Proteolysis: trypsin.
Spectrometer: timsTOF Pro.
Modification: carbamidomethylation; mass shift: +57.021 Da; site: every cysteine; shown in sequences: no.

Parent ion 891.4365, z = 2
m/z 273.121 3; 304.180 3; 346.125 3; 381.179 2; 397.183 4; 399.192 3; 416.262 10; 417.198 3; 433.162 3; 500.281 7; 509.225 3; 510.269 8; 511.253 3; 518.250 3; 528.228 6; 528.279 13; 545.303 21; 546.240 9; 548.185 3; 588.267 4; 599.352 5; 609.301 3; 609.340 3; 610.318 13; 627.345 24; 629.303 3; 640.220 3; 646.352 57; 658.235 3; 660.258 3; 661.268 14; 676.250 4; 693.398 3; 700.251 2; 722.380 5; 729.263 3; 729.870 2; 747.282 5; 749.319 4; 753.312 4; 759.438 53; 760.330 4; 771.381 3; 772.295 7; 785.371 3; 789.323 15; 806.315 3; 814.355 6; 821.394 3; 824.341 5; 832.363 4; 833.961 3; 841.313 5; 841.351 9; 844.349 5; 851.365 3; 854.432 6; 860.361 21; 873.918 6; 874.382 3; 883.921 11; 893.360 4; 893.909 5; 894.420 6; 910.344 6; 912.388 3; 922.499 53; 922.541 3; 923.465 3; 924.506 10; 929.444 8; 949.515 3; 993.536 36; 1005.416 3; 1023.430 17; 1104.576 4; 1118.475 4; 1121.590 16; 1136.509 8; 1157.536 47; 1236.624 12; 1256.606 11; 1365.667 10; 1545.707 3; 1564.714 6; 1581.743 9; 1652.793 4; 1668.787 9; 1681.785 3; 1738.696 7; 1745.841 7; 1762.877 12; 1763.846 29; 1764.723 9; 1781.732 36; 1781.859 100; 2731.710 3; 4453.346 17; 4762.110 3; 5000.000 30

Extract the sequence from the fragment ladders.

At charge 2+, a precursor m/z of 891.4365 gives a neutral mass of 1780.858 Da.

The y-ion series, read from the C-terminus, with a start of 19.018 (water plus a proton):
y(n) 416.262: +397.244 = residues left unassigned
y(n) 545.303: +129.041 = E
y(n) 646.352: +101.049 = T
y(n) 759.438: +113.086 = L/I
y(n) 922.499: +163.061 = Y
y(n) 993.536: +71.037 = A
y(n) 1121.590: +128.054 = Q
y(n) 1236.624: +115.034 = D
y(n) 1365.667: +129.043 = E
y(n) 1581.743: +216.076 = possibly D + T, or E + S (order not shown)
y(n) 1668.787: +87.044 = S
How far from the last y ion to MH+? 113.08 = L/I

Reading the b ions from the N-terminus, with a proton (1.007) as the start:
b(n) 417.198: +416.191 = residues left unassigned
b(n) 546.240: +129.042 = E
b(n) 661.268: +115.028 = D
b(n) 789.323: +128.055 = Q
b(n) 860.361: +71.038 = A
b(n) 1023.430: +163.069 = Y
b(n) 1136.509: +113.079 = L/I

These singly charged ions give only part of the sequence: LS[216.076]EDQAYLTE[397.244]. Any L could be I.

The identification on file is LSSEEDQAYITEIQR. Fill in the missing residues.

216.076 = SE (calculated 216.075)
397.244 = IQR (calculated 397.244)
Total: 1780.848 Da calculated, 1780.858 Da from the precursor.

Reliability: 0.99
Assigned peaks:
m/z 346.125: internal-SEE
m/z 399.192: b4-H2O
m/z 416.262: y3
m/z 417.198: b4
m/z 528.228: b5-H2O
m/z 528.279: y4-NH3
m/z 545.303: y4
m/z 546.240: b5
m/z 646.352: y5
m/z 661.268: b6
m/z 759.438: y6
m/z 772.295: b7-NH3
m/z 789.323: b7
m/z 832.363: a8
m/z 860.361: b8
m/z 922.499: y7
m/z 993.536: y8
m/z 1005.416: b9-H2O
m/z 1023.430: b9
m/z 1104.576: y9-NH3
m/z 1121.590: y9
m/z 1136.509: b10
m/z 1236.624: y10
m/z 1365.667: y11
m/z 1564.714: y13-NH3
m/z 1581.743: y13
m/z 1668.787: y14
m/z 1781.859: parent